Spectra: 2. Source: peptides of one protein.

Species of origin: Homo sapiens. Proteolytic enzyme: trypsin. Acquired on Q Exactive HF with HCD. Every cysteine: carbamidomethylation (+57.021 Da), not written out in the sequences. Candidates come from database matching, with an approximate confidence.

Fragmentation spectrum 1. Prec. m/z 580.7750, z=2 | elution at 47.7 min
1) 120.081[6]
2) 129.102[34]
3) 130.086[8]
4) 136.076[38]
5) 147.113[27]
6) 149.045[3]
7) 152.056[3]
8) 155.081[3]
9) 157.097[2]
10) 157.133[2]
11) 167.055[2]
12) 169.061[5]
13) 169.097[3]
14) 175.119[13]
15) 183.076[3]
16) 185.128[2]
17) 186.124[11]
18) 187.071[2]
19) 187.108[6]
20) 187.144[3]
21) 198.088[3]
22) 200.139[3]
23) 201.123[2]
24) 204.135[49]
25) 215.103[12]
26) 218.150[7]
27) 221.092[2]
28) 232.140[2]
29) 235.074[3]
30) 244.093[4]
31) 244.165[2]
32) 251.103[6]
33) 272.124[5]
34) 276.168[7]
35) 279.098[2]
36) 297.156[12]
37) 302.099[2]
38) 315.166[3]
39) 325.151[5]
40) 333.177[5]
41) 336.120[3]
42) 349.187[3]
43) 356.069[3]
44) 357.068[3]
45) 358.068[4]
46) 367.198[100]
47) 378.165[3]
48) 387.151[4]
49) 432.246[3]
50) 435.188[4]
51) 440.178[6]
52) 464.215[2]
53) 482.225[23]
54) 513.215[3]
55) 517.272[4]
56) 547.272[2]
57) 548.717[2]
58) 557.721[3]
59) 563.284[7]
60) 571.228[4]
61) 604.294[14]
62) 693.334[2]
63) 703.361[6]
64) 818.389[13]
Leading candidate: EGGVDVGDVDAK - 0.99
Peak identities:
1) 120.081[6] <unassigned>
2) 129.102[34] <y1-H2O>
3) 130.086[8] <y1-NH3>
4) 136.076[38] <unassigned>
5) 147.113[27] <y1>
6) 149.045[3] <unassigned>
7) 152.056[3] <unassigned>
8) 155.081[3] <unassigned>
9) 157.097[2] <unassigned>
10) 157.133[2] <unassigned>
11) 167.055[2] <unassigned>
12) 169.061[5] <b2-H2O>
13) 169.097[3] <unassigned>
14) 175.119[13] <unassigned>
15) 183.076[3] <unassigned>
16) 185.128[2] <unassigned>
17) 186.124[11] <unassigned>
18) 187.071[2] <b2>
19) 187.108[6] <unassigned>
20) 187.144[3] <unassigned>
21) 198.088[3] <unassigned>
22) 200.139[3] <y2-H2O>
23) 201.123[2] <y2-NH3>
24) 204.135[49] <unassigned>
25) 215.103[12] <unassigned>
26) 218.150[7] <y2>
27) 221.092[2] <unassigned>
28) 232.140[2] <unassigned>
29) 235.074[3] <unassigned>
30) 244.093[4] <b3>
31) 244.165[2] <unassigned>
32) 251.103[6] <unassigned>
33) 272.124[5] <int(GVD)>
34) 276.168[7] <unassigned>
35) 279.098[2] <unassigned>
36) 297.156[12] <unassigned>
37) 302.099[2] <unassigned>
38) 315.166[3] <y3-H2O>
39) 325.151[5] <b4-H2O>
40) 333.177[5] <y3>
41) 336.120[3] <unassigned>
42) 349.187[3] <unassigned>
43) 356.069[3] <unassigned>
44) 357.068[3] <unassigned>
45) 358.068[4] <unassigned>
46) 367.198[100] <unassigned>
47) 378.165[3] <unassigned>
48) 387.151[4] <int(DVGD)>
49) 432.246[3] <y4>
50) 435.188[4] <unassigned>
51) 440.178[6] <b5-H2O>
52) 464.215[2] <unassigned>
53) 482.225[23] <unassigned>
54) 513.215[3] <unassigned>
55) 517.272[4] <unassigned>
56) 547.272[2] <y5>
57) 548.717[2] <unassigned>
58) 557.721[3] <unassigned>
59) 563.284[7] <unassigned>
60) 571.228[4] <unassigned>
61) 604.294[14] <y6>
62) 693.334[2] <unassigned>
63) 703.361[6] <y7>
64) 818.389[13] <y8>

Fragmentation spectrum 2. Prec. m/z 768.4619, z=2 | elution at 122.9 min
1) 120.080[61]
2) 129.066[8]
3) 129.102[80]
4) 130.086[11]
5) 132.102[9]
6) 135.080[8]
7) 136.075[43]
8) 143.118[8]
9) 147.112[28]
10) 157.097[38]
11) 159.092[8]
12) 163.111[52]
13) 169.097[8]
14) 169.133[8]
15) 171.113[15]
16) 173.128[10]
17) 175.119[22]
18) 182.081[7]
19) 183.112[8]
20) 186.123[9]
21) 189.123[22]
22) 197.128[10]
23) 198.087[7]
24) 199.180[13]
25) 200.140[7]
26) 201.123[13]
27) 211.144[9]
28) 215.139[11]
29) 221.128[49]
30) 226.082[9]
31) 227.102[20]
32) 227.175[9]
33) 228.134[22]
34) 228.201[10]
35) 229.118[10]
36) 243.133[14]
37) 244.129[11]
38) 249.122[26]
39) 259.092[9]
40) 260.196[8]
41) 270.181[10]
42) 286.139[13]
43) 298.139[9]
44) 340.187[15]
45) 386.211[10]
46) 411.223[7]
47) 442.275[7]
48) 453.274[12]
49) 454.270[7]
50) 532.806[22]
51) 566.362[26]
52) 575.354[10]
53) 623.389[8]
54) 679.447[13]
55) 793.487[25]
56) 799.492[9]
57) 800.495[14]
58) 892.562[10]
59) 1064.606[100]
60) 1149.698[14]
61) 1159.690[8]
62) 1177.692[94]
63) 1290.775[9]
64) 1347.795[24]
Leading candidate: KPNLILNVDGLIGVA - 0.99
Peak identities:
1) 120.080[61] <unassigned>
2) 129.066[8] <unassigned>
3) 129.102[80] <unassigned>
4) 130.086[11] <unassigned>
5) 132.102[9] <unassigned>
6) 135.080[8] <unassigned>
7) 136.075[43] <unassigned>
8) 143.118[8] <unassigned>
9) 147.112[28] <unassigned>
10) 157.097[38] <unassigned>
11) 159.092[8] <unassigned>
12) 163.111[52] <unassigned>
13) 169.097[8] <unassigned>
14) 169.133[8] <unassigned>
15) 171.113[15] <y2-H2O>
16) 173.128[10] <unassigned>
17) 175.119[22] <unassigned>
18) 182.081[7] <unassigned>
19) 183.112[8] <unassigned>
20) 186.123[9] <unassigned>
21) 189.123[22] <y2>
22) 197.128[10] <unassigned>
23) 198.087[7] <unassigned>
24) 199.180[13] <unassigned>
25) 200.140[7] <unassigned>
26) 201.123[13] <unassigned>
27) 211.144[9] <unassigned>
28) 215.139[11] <unassigned>
29) 221.128[49] <unassigned>
30) 226.082[9] <unassigned>
31) 227.102[20] <unassigned>
32) 227.175[9] <unassigned>
33) 228.134[22] <y3-H2O>
34) 228.201[10] <unassigned>
35) 229.118[10] <unassigned>
36) 243.133[14] <unassigned>
37) 244.129[11] <unassigned>
38) 249.122[26] <unassigned>
39) 259.092[9] <unassigned>
40) 260.196[8] <unassigned>
41) 270.181[10] <int(IGV)>
42) 286.139[13] <int(DGL)>
43) 298.139[9] <unassigned>
44) 340.187[15] <unassigned>
45) 386.211[10] <unassigned>
46) 411.223[7] <unassigned>
47) 442.275[7] <unassigned>
48) 453.274[12] <unassigned>
49) 454.270[7] <unassigned>
50) 532.806[22] <b10²⁺>
51) 566.362[26] <b5>
52) 575.354[10] <unassigned>
53) 623.389[8] <unassigned>
54) 679.447[13] <b6>
55) 793.487[25] <b7>
56) 799.492[9] <unassigned>
57) 800.495[14] <unassigned>
58) 892.562[10] <b8>
59) 1064.606[100] <b10>
60) 1149.698[14] <a11>
61) 1159.690[8] <b11-H2O>
62) 1177.692[94] <b11>
63) 1290.775[9] <b12>
64) 1347.795[24] <b13>

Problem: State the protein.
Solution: ATP-citrate synthase (ACLY, P53396).

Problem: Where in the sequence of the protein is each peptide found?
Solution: EGGVDVGDVDAK (137-148), KPNLILNVDGLIGVA (1018-1032).

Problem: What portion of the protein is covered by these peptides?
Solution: The sequence coverage is 27 of 1101 residues, equal to 2%.